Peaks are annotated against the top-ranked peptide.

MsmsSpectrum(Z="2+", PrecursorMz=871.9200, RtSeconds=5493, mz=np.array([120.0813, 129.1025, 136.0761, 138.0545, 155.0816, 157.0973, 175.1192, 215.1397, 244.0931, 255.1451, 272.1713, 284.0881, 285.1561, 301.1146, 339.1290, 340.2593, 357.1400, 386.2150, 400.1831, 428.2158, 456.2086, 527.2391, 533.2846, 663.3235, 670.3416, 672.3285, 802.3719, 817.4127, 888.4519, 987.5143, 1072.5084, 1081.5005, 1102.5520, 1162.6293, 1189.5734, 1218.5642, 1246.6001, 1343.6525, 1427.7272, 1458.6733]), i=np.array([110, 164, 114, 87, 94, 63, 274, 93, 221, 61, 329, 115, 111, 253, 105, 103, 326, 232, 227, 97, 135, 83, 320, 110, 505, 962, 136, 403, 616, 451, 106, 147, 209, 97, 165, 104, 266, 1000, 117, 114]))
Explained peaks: 120.08 = immonium F; 129.10 = a2; 155.08 = internal PG; 157.10 = b2; 175.12 = y1; 244.09 = internal QD; 255.15 = y2-NH3; 272.17 = y2; 285.16 = b3; 301.11 = internal GQD; 357.14 = internal DPGS; 386.22 = y3; 400.18 = b4; 456.21 = internal PGSDV; 533.28 = y4; 663.32 = y12-H2O^2; 670.34 = y5; 672.33 = y12^2; 817.41 = y6; 888.45 = y7; 987.51 = y8; 1102.55 = y9; 1189.57 = y10; 1246.60 = y11; 1343.65 = y12; 1458.67 = y13
Likeliest peptide: VGQDPGSDVAFHFNPR
Chance of being right: 0.99
Modified residues: none; Calculated mass: 1741.8172 Da; Precursor mass error: +4.7 ppm; Share of listed intensity explained: 84%; Protein match: Galectin-4 (LGALS4, P56470); Protein positions: 52-67; Taxon: Homo sapiens; Neutral mass: 1741.825 Da

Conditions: The biological source of the sample is Homo sapiens. The sample: material: colon mucosa biopsy (sigmoid); clinical group: ulcerative colitis (non-inflamed tissue); method: nanoLC C18, Q Exactive Plus, positive DDA, label-free. Fragmentation: HCD.